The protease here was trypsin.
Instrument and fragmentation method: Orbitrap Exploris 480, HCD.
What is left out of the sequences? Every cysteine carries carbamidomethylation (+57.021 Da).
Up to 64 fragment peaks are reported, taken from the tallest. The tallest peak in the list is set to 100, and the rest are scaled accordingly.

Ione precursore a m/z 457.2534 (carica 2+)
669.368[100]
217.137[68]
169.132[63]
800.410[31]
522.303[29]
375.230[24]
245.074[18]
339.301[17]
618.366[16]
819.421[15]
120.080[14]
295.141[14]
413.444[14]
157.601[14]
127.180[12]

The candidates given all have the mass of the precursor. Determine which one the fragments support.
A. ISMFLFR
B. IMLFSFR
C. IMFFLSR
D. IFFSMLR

The answer is C.

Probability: 0.99
Annotated peaks: 375.230 y3 +LSR; 522.303 y4 +F; 669.368 y5 +F; 800.410 y6 +M; 217.137 a2; 120.080 imm F